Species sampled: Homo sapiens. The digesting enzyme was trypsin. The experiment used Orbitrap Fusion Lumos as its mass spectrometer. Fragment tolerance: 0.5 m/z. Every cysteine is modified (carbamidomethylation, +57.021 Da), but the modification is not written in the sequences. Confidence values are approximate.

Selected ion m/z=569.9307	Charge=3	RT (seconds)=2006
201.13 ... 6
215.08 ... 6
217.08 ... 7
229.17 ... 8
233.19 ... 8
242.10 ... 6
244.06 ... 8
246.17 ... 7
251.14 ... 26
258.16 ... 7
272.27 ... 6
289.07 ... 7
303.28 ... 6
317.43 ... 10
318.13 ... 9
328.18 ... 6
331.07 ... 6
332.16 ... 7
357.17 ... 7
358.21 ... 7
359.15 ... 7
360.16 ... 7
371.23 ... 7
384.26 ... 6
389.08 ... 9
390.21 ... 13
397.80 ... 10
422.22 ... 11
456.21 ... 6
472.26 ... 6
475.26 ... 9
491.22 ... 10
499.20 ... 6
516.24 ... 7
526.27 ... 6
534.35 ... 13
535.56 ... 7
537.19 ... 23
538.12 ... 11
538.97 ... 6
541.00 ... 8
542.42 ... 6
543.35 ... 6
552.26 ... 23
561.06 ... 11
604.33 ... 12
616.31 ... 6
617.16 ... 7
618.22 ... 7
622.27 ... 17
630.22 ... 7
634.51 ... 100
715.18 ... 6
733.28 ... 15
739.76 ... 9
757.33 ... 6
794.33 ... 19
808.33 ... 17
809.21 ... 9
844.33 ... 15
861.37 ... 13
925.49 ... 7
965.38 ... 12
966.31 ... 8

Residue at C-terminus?
That is arginine (R).

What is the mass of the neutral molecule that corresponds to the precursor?
Result 1706.770 Da; calc: (m/z − 1.00728) × 3.

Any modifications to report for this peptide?
No modification to report.

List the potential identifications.
AGIDGESIGNCPFSQR, 99%

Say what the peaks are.
634.51 y5
537.19 y4
794.33 y6
390.21 y3
965.38 y8
538.12 y4 iso1
397.80 y6(2+)
966.31 y8 iso1
357.17 b4
630.22 b7
242.10 b3
303.28 y2
616.31 y5-H2O

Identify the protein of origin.
Chloride intracellular channel protein 5 (CLIC5, Q9NZA1), residues 181 to 196.

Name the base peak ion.
The ion y5 accounts for m/z 634.51: the last 5 residues (PFSQR), charge 1+.

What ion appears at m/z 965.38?
The ion y8 accounts for m/z 965.38: the last 8 residues (GNCPFSQR), charge 1+.